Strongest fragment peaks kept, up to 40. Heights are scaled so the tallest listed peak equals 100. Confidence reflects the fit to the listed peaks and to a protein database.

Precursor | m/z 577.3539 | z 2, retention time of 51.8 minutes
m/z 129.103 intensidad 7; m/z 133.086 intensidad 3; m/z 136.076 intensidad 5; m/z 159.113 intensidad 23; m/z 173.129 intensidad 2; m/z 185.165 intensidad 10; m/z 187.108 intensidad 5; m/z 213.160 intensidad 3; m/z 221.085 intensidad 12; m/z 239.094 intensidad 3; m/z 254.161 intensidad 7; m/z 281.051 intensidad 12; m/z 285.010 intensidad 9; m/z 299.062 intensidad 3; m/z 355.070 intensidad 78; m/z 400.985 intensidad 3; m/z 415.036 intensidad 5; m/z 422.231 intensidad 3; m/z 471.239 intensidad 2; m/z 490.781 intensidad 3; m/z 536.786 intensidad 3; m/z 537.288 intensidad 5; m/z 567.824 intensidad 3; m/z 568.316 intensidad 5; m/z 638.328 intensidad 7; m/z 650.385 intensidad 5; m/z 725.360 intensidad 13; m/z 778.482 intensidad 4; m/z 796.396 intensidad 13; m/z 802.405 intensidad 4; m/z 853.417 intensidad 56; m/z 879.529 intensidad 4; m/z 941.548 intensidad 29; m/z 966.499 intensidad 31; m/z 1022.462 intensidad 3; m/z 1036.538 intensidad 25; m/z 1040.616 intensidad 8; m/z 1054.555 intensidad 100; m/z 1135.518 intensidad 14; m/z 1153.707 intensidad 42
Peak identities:
- y5, 650.39
- y6 +K, 778.48
- y7 +Y, 941.55
- y8 +V, 1040.62
- b2 +LV, 213.16
- b7, 879.53
- y1-H2O, 129.10
- a2, 185.17
- immonium Y, 136.08
Best match: LVYKYIVQK (0.90)
Modifications: none; Monoisotopic mass: 1152.6907 Da; Precursor mass error: +2.2 ppm; Intensity explained: 13%; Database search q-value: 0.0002; Source protein: Cytoplasmic dynein 1 light intermediate chain 1 (DYNC1LI1, Q9Y6G9); Residues: 295-303; Protein's organism: Homo sapiens; Residues the ladder does not order: Y5-V7, Q8-K9
Likely interfering peptide: SVIGASSQFTR (2+, m/z 576.81): b2 187.11, y5 638.33, y6 725.36, y7 796.40, y8 853.42, y9 966.50

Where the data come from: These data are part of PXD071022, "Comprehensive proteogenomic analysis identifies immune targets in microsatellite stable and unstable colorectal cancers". Sample source (organism): Homo sapiens. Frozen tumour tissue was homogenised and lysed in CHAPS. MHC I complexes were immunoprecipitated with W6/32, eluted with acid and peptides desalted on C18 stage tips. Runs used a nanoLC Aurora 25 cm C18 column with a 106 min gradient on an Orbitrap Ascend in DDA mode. Sample details: material: primary tumor tissue (colon); clinical group: gastrointestinal stromal tumor; extract: HLA class I peptides (W6/32 immunoprecipitation). The peptides were analyzed without enzymatic digestion. The data come from Orbitrap Ascend.